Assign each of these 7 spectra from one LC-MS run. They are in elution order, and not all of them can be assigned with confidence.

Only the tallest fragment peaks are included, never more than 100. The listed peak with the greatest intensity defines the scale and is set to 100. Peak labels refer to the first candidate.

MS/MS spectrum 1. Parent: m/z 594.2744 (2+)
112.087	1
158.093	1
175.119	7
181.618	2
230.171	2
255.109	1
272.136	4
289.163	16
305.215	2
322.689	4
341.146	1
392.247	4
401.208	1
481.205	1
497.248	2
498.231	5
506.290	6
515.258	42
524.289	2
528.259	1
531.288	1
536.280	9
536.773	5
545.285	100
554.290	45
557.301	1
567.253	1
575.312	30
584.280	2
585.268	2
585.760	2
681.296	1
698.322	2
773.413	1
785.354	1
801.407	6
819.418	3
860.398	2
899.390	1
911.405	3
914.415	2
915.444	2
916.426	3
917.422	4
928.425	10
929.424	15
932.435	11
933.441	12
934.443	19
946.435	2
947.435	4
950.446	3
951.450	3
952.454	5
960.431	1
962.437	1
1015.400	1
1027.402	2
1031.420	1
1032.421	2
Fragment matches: 175.119 (y(1)), 289.163 (y(2)), 515.258 (y(4)), 392.247 (b(1)), 506.290 (b(2)), 899.390 (b(5)), 158.093 (y(1)-17), 272.136 (y(2)-17), 497.248 (y(4)-18), 498.231 (y(4)-17), 584.280 (y(5)-98), 698.322 (y(6)-98), 575.312 (b(3)-98), 801.407 (b(5)-98), 915.444 (b(6)-98), 545.285 (parent-98(2+)), 585.268 (parent-18(2+)), 585.760 (parent-17(2+)), 341.146 (PEN internal), 112.087 (Imm-R-17), 305.215 (cleaved tag)
Leading candidate: [TMTpro]-SNS[Phospho]PENR, secure
Theoretical neutral mass: 1186.5304 Da | Mass error: +3.2 ppm | Protein: 480-kDa ankyrinG (Ank3, W6PPR4) | Species: Mus musculus

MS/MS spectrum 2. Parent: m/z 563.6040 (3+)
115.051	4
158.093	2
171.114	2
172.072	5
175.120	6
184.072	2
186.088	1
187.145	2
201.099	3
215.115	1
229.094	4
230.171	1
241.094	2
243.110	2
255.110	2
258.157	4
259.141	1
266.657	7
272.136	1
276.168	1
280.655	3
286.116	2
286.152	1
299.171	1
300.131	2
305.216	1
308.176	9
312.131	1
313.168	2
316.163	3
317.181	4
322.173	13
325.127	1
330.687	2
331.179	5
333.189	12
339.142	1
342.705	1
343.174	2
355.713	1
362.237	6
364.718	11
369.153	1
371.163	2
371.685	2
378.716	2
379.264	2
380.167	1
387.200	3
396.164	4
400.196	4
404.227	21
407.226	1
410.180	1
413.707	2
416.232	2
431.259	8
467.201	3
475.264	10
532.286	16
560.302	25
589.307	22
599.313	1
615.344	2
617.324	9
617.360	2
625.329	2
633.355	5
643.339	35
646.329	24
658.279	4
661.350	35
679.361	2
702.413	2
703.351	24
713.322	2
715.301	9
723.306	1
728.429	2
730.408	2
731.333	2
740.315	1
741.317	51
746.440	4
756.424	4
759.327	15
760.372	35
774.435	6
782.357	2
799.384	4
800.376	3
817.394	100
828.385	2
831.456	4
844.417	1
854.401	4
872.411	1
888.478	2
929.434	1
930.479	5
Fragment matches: 175.120 (y(1)), 276.168 (y(2)), 333.189 (y(3)), 404.227 (y(4)), 475.264 (y(5)), 532.286 (y(6)), 589.307 (y(7)), 646.329 (y(8)), 703.351 (y(9)), 760.372 (y(10)), 817.394 (y(11)), 930.479 (y(12)), 362.237 (b(1)), 658.279 (b(3)), 759.327 (b(4)), 872.411 (b(5)), 929.434 (b(6)), 158.093 (y(1)-17), 258.157 (y(2)-18), 259.141 (y(2)-17), 316.163 (y(3)-17), 387.200 (y(4)-17), 286.152 (y(7)-18(2+)), 343.174 (y(9)-18(2+)), 371.685 (y(10)-18(2+)), 799.384 (y(11)-18), 400.196 (y(11)-18(2+)), 431.259 (b(2)-98), 560.302 (b(3)-98), 661.350 (b(4)-98), 741.317 (b(4)-18), 774.435 (b(5)-98), 854.401 (b(5)-18), 831.456 (b(6)-98), 888.478 (b(7)-98), 731.333 (a(4)), 844.417 (a(5)), 115.051 (GG internal), 171.114 (LG internal), 172.072 (GGG internal), 186.088 (GGA internal), 229.094 (GGGG internal), 243.110 (GGGA internal), 305.216 (cleaved tag)
Leading candidate: [TMTpro]-GS[Phospho]ETLGGGGGGAAGTR, secure
Theoretical neutral mass: 1687.7851 Da | Mass error: +3.0 ppm | Protein: Sodium- and chloride-dependent GABA transporter 3 (Slc6a11, P31650) | Species: Mus musculus

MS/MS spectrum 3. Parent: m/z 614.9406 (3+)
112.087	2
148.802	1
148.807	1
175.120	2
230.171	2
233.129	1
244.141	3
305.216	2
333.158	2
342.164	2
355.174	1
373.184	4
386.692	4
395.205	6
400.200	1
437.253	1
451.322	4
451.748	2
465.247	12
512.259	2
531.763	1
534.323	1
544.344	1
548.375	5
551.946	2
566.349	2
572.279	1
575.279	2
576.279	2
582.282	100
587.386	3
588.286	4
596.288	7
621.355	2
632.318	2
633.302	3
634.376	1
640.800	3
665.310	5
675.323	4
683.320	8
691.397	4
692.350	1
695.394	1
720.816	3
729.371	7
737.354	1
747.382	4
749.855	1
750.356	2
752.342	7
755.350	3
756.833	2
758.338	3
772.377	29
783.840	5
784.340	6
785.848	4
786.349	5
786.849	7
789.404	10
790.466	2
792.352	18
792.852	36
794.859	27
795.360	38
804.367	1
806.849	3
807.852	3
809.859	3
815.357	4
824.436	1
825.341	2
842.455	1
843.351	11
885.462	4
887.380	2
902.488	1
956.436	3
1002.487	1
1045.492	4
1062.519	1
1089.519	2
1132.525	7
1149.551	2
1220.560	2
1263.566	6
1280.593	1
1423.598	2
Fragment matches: 175.120 (y(1)), 887.380 (y(6)), 465.247 (b(1)), 596.288 (b(2)), 683.320 (b(3)), 843.351 (b(4)), 956.436 (b(5)), 244.141 (y(2)-98), 373.184 (y(3)-98), 692.350 (y(5)-98), 789.404 (y(6)-98), 395.205 (y(6)-98(2+)), 902.488 (y(7)-98), 451.748 (y(7)-98(2+)), 1062.519 (y(8)-98), 531.763 (y(8)-98(2+)), 1149.551 (y(9)-98), 575.279 (y(9)-98(2+)), 1280.593 (y(10)-98), 640.800 (y(10)-98(2+)), 665.310 (b(3)-18), 825.341 (b(4)-18), 437.253 (a(1)), 815.357 (a(4)), 582.282 (parent-98(3+)), 112.087 (Imm-R-17), 305.216 (cleaved tag)
Leading candidate: [TMTpro]-C[Carbamidomethyl]MSC[Carbamidomethyl]LPYRES[Phospho]R, secure
Theoretical neutral mass: 1841.7949 Da | Mass error: +2.8 ppm | Protein: Receptor-type tyrosine-protein phosphatase zeta (Ptprz1, B9EKR1) | Species: Mus musculus

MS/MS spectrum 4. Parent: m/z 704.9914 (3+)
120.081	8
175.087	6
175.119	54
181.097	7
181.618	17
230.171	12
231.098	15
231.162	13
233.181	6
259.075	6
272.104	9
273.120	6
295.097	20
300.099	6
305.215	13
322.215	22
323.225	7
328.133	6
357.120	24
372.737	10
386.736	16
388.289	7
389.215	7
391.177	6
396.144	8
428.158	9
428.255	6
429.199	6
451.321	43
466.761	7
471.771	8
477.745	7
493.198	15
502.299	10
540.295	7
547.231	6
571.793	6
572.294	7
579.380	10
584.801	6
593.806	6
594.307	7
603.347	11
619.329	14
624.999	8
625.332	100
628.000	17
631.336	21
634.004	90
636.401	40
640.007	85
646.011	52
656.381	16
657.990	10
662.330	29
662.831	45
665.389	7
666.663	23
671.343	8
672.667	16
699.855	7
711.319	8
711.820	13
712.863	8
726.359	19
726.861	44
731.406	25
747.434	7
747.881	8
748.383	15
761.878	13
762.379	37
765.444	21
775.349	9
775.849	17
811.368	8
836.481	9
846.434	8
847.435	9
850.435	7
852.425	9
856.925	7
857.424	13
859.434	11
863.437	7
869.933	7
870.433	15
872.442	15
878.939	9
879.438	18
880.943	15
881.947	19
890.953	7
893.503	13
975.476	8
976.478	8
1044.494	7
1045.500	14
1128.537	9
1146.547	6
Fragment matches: 175.119 (y(1)), 389.215 (y(3)), 502.299 (y(4)), 603.347 (y(5)), 731.406 (y(6)), 846.434 (y(7)), 975.476 (y(8)), 231.162 (b(1)(2+)), 273.120 (y(2)-17), 1044.494 (y(9)-98), 322.215 (b(3)-98(2+)), 852.425 (b(4)-18), 386.736 (b(4)-98(2+)), 305.215 (cleaved tag), 976.478 (y(8) M+1)
Leading candidate: [TMTpro]-RIS[Phospho]ETS[Phospho]EDQTLVDR, favoured; [TMTpro]-RIS[Phospho]ET[Phospho]SEDQTLVDR, outside chance
The site of the modification is ambiguous.
Protein: Histamine H1 receptor (Hrh1, P70174) | Species: Mus musculus

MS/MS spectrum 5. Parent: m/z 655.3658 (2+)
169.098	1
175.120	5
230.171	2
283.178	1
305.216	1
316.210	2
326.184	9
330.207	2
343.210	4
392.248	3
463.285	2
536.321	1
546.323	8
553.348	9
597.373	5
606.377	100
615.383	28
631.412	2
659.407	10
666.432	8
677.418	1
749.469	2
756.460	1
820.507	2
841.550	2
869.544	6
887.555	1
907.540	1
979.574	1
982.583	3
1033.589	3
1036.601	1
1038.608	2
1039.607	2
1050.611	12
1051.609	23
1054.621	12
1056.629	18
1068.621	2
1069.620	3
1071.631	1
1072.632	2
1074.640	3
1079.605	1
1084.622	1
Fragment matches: 175.120 (y(1)), 343.210 (y(3)), 553.348 (y(5)), 666.432 (y(6)), 392.248 (b(1)), 463.285 (b(2)), 326.184 (y(3)-17), 536.321 (y(5)-17), 749.469 (y(7)-98), 820.507 (y(8)-98), 546.323 (b(3)-98), 659.407 (b(4)-98), 756.460 (b(5)-98), 869.544 (b(6)-98), 606.377 (parent-98(2+)), 169.098 (PA internal), 305.216 (cleaved tag)
Leading candidate: [TMTpro]-SAT[Phospho]LPLPAR, secure
Theoretical neutral mass: 1308.7127 Da | Mass error: +3.3 ppm | Protein: Sorbin and SH3 domain-containing protein 1 (Sorbs1, Q62417) | Species: Mus musculus

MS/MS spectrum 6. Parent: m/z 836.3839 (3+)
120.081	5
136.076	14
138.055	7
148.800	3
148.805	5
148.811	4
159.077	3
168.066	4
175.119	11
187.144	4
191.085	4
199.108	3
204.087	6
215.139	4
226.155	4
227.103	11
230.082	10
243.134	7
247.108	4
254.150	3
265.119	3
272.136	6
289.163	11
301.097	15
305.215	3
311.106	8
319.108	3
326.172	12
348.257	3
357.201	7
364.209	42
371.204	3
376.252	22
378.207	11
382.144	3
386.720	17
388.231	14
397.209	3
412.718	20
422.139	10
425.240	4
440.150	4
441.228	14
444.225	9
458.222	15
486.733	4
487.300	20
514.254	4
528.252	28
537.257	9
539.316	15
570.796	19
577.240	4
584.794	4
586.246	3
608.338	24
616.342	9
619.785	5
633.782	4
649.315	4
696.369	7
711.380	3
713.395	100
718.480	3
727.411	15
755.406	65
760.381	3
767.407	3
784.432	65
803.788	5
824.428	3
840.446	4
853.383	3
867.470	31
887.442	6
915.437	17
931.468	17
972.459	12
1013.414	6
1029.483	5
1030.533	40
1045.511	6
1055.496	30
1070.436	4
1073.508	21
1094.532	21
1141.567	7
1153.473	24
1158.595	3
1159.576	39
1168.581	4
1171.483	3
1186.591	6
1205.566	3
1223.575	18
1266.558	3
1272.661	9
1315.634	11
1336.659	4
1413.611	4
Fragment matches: 175.119 (y(1)), 289.163 (y(2)), 388.231 (y(3)), 487.300 (y(4)), 616.342 (y(5)), 713.395 (y(6)), 357.201 (y(6)(2+)), 784.432 (y(7)), 931.468 (y(8)), 1094.532 (y(9)), 1223.575 (y(10)), 1336.659 (y(11)), 376.252 (b(1)), 539.316 (b(2)), 853.383 (b(4)), 1013.414 (b(5)), 1070.436 (b(6)), 1171.483 (b(7)), 1413.611 (b(9)), 272.136 (y(2)-17), 371.204 (y(3)-17), 696.369 (y(6)-17), 767.407 (y(7)-17), 867.470 (y(8)-64), 1030.533 (y(9)-64), 1159.576 (y(10)-64), 1205.566 (y(10)-18), 1272.661 (y(11)-64), 608.338 (b(3)-98), 755.406 (b(4)-98), 915.437 (b(5)-98), 972.459 (b(6)-98), 1073.508 (b(7)-98), 1153.473 (b(7)-18), 1186.591 (b(8)-98), 1266.558 (b(8)-18), 1315.634 (b(9)-98), 348.257 (a(1)), 159.077 (GT internal), 187.144 (TI-28 internal), 199.108 (PE-28 internal), 215.139 (TI internal), 227.103 (PE internal), 243.134 (IE internal), 301.097 (C[Carbamidomethyl]GT-18 internal), 311.106 (YM[Oxidation] internal), 319.108 (C[Carbamidomethyl]GT internal), 326.172 (PEV internal), 382.144 (YM[Oxidation]A internal), 397.209 (APEV internal), 422.139 (EYM[Oxidation]-18 internal), 425.240 (PEVV internal), 440.150 (EYM[Oxidation] internal), 120.081 (Imm-F), 136.076 (Imm-Y), 305.215 (cleaved tag)
Leading candidate: [TMTpro]-AYS[Phospho]FC[Carbamidomethyl]GTIEYM[Oxidation]APEVVNR, secure
Theoretical neutral mass: 2506.1234 Da | Mass error: +2.6 ppm

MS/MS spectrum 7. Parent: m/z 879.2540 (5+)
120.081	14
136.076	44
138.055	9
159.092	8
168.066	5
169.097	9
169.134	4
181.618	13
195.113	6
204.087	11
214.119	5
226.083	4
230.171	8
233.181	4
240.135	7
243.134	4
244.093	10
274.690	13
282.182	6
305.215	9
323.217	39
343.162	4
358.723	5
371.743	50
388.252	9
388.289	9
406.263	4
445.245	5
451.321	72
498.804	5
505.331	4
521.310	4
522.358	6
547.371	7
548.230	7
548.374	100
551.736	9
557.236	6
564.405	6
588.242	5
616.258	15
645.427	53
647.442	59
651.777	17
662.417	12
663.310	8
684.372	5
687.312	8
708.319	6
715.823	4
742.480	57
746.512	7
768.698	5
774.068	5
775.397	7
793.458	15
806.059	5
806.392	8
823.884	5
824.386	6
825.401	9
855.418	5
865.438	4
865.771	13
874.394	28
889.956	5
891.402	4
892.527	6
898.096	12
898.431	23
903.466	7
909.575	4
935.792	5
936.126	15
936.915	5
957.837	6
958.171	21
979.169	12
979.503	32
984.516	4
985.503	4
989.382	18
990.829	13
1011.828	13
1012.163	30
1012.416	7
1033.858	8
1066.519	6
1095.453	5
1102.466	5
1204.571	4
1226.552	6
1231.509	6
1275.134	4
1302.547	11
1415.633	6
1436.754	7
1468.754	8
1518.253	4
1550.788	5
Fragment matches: 451.321 (y(1)), 548.374 (y(2)), 274.690 (y(2)(2+)), 645.427 (y(3)), 323.217 (y(3)(2+)), 742.480 (y(4)), 371.743 (y(4)(2+)), 406.263 (b(1)), 358.723 (b(4)(2+)), 823.884 (b(12)(2+)), 343.162 (VNE internal), 120.081 (Imm-F), 136.076 (Imm-Y), 305.215 (cleaved tag), 824.386 (b(12)(2+) M+1)
Leading candidate: [TMTpro]-TPGRPLS[Phospho]SYGMDSRPPM[Oxidation]AIFELLDYIVNEPPPK[TMTpro], outside chance; [TMTpro]-TPGRPLSS[Phospho]YGMDSRPPM[Oxidation]AIFELLDYIVNEPPPK[TMTpro], outside chance; [TMTpro]-TPGRPLSSY[Phospho]GMDSRPPM[Oxidation]AIFELLDYIVNEPPPK[TMTpro], outside chance; [TMTpro]-TPGRPLS[Phospho]SYGM[Oxidation]DSRPPMAIFELLDYIVNEPPPK[TMTpro], outside chance
The site of the modification is ambiguous.

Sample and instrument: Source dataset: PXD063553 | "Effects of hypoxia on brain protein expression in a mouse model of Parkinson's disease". The sample was sourced from Mus musculus. Substantia nigra lysed in urea/SDS EPPS buffer, reduced, alkylated, SP3 cleanup, Lys-C/trypsin digestion, TMTpro labelling and pooling; Fe-NTA phosphopeptide enrichment, flow-through for total proteome with basic reversed-phase fractionation; Orbitrap Fusion Lumos/Eclipse LC-MS/MS. Recorded for this sample: strain: C57BL/6J; material: substantia nigra; extract: phosphopeptide enrichment (Fe-NTA); method: TMTpro multiplex, Orbitrap LC-MS/MS; mixed conditions: alpha-synuclein monomer or preformed fibril injection, normoxia (21% oxygen) or hypoxia (11% oxygen). enzyme=trypsin. Fragmented by HCD.